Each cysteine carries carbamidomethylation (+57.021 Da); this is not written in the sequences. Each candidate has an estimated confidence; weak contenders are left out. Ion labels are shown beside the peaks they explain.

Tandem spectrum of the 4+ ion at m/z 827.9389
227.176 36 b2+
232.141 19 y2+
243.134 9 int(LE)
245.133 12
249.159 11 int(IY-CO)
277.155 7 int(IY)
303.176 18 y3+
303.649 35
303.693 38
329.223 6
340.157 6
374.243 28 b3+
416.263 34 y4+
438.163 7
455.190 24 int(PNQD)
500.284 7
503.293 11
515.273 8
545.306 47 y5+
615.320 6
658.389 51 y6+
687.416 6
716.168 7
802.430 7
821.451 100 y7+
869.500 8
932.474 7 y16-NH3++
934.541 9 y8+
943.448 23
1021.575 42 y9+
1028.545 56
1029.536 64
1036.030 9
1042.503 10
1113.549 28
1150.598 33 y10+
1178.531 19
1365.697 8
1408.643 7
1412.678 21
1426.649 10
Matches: {"LIFVGTLEELKANYPNQDLESIYLELAGR": "90%"}
Modifications: none
Theoretical neutral mass: 3307.7340 Da
Bond coverage: 11 of 28
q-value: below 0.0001
Protein: ABC transporter ATP-binding protein (IGS65_003035, A0AAX1K418)
Species: Streptococcus mutans

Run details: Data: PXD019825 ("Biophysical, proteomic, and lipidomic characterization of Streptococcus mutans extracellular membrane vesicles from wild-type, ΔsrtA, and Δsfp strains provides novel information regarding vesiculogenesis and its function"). The origin of the sample is Streptococcus mutans serotype C. Sample details: material: cytoplasmic membrane; medium: Terleckyj defined medium; genotype: wild type. The proteins were cleaved with trypsin. Mass spectrometer: Q Exactive HF.